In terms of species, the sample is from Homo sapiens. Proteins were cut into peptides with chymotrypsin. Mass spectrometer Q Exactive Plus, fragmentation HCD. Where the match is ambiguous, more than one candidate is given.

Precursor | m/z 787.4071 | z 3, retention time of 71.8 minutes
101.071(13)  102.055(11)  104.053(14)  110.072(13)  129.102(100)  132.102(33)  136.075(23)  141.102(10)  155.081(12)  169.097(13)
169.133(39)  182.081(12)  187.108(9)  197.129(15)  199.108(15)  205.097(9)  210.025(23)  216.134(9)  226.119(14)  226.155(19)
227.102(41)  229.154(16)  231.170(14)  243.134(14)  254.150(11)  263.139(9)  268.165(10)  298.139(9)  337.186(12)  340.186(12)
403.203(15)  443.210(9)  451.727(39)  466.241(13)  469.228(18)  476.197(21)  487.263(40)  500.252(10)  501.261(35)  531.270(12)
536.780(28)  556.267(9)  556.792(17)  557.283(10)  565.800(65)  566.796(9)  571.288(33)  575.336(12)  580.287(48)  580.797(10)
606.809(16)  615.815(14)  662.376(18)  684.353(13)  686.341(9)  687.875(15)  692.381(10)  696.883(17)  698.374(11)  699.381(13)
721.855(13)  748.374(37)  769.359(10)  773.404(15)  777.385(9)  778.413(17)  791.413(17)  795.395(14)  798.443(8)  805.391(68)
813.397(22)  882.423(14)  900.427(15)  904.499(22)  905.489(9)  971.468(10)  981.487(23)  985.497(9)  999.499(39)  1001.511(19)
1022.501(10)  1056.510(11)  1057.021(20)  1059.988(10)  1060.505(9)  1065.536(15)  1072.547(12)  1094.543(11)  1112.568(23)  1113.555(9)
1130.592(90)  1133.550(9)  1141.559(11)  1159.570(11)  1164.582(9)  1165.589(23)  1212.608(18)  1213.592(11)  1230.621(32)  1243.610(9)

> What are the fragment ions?
y1	132.102
y2	231.170
y5	575.336
y6	662.376
y7	791.413
y8	904.499
y10	1130.592
y10++	565.800
y15++	778.413
b4	466.241
b5	580.287
b7	748.374
b8	805.391
b8++	403.203
b9++	451.727
b10	1001.511
b10++	501.261
b11	1072.547
b11++	536.780
b13	1230.621
b13++	615.815
y7-H2O	773.404
y10-H2O++	556.792
y10-NH3++	557.283
b9-NH3++	443.210
b12-H2O++	571.288
b13-H2O	1212.608
b13-NH3	1213.592
b13-H2O++	606.809
b21-NH3++	1057.021
internal PA-CO	141.102
internal GP	155.081
internal PA	169.097
internal PV-CO	169.133
internal SV	187.108
internal PV	197.129
internal PE-CO	199.108
internal SK	216.134
internal PAG	226.119
internal PE	227.102
internal EL	243.134
internal GPV	254.150
internal PVA	268.165
internal APE	298.139
internal PEL	340.186
internal PELE	469.228
internal PELESK	684.353
imm Q	101.071
imm E	102.055
imm H	110.072

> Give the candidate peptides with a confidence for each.
  VTHQNPAGPVASAPELESKESVL [almost certain, 99%]

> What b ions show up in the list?
b4, b5, b7, b8, b9, b10, b11 and b13.

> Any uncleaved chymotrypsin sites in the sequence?
Cleavage did not occur after L16; the total is 1.

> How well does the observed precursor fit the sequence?
Using the theoretical m/z of 787.4079, one obtains an error of -1.1 ppm.